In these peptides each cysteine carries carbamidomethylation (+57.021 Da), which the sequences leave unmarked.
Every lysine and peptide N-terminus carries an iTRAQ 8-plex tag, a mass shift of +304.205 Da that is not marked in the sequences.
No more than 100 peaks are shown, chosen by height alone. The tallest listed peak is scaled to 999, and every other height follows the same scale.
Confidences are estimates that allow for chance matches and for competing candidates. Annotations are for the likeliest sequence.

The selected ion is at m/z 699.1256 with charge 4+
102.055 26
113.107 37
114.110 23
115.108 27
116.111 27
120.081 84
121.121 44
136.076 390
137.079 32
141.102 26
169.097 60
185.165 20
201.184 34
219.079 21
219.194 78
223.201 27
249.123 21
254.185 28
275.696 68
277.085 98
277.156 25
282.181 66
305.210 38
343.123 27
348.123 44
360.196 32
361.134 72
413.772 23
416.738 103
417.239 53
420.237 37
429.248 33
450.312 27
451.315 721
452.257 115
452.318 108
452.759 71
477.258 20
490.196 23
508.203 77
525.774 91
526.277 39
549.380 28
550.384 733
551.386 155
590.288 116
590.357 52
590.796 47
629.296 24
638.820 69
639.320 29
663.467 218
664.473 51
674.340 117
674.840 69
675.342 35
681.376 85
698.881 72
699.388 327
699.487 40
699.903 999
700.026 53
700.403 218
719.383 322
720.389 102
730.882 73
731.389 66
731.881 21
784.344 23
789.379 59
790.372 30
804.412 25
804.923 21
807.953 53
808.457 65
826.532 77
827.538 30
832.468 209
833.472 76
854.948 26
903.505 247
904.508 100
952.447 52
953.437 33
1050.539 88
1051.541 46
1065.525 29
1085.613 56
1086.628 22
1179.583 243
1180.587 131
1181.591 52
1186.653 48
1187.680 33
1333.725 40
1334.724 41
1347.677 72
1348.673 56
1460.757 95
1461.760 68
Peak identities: 102.06 = immonium E, 113.11 = tag reporter, 114.11 = tag reporter, 115.11 = tag reporter, 116.11 = tag reporter, 121.12 = tag reporter, 136.08 = immonium Y, 137.08 = immonium Y iso1, 141.10 = int PA-28, 169.10 = int PA, 219.08 = int AM[Oxidation], 249.12 = int FT, 275.70 = y2(2+), 277.09 = int M[Oxidation]E, 277.16 = int YL, 282.18 = int PAI, 305.21 = cleaved tag, 348.12 = int AM[Oxidation]E, 361.13 = int TGSD, 413.77 = y4(2+), 420.24 = b1, 429.25 = int PAIF, 451.32 = y1, 452.32 = y1 iso1, 477.26 = b2, 550.38 = y2, 551.39 = y2 iso1, 663.47 = y3, 664.47 = y3 iso1, 719.38 = b4, 720.39 = b4 iso1, 807.95 = y12(2+), 808.46 = y12(2+) iso1, 826.53 = y4, 827.54 = y4 iso1, 832.47 = b5, 833.47 = b5 iso1, 903.51 = b6, 904.51 = b6 iso1, 1050.54 = b7, 1051.54 = b7 iso1, 1085.61 = y7, 1179.58 = b8, 1180.59 = b8 iso1, 1181.59 = b8 iso2, 1186.65 = y8, 1333.73 = y9, 1334.72 = y9 iso1, 1347.68 = b10, 1348.67 = b10 iso1, 1460.76 = b11, 1461.76 = b11 iso1
Interpretation: DGLELAM[Oxidation]EPAIFTGSDYLVK (0.99)
Molecular formula: C112[13C]14H201N27[15N]2O39S
Share of listed intensity explained: 59%
Backbone bonds with an ion: 15 of 19
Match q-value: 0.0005
From protein: mitochondrial processing peptidase (PHATRDRAFT_20787, B7G150)
Protein positions: 252-271
Organism: Phaeodactylum tricornutum
Residues whose order the peaks leave open: L3-E4, P9-A10, G14-D16

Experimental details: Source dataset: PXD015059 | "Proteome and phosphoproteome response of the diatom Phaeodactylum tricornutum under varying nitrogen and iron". Origin (species): Phaeodactylum tricornutum. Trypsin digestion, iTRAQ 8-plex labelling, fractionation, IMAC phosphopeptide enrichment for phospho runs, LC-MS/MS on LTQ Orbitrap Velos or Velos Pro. The sample: material: cells. Enzymatic digestion was performed using trypsin. Note that the instrument was LTQ Orbitrap Velos.